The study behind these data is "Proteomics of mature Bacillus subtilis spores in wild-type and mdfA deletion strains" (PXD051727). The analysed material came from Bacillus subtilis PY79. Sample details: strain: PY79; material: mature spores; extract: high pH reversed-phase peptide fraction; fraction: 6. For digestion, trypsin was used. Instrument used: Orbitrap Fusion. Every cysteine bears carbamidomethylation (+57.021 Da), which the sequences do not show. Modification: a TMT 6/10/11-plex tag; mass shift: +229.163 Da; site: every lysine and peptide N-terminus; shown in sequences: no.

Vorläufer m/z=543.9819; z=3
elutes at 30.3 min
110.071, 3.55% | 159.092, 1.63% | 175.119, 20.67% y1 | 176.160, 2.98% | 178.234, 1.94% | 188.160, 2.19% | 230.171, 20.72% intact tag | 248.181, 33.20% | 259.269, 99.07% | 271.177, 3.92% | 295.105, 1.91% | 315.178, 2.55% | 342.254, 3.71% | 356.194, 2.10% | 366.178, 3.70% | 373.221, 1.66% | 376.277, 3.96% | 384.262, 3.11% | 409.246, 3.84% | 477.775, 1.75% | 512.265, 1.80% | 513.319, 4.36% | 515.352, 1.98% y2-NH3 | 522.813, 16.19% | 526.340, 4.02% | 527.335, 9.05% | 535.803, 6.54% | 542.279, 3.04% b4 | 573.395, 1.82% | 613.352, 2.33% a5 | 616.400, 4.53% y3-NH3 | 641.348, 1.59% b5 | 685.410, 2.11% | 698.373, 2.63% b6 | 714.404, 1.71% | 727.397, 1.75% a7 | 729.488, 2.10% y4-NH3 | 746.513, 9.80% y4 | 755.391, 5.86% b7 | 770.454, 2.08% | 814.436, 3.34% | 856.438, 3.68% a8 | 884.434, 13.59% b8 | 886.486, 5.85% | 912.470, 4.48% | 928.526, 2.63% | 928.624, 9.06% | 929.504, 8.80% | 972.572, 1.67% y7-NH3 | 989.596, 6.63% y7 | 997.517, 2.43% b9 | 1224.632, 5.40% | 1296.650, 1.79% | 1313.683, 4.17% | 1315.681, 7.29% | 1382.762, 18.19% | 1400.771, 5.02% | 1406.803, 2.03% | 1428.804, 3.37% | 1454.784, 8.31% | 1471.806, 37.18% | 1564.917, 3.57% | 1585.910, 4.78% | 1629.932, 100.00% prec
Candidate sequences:
* AN(-17.03)GSVGGEITKR | 0.35
Measured neutral mass: 1628.924 Da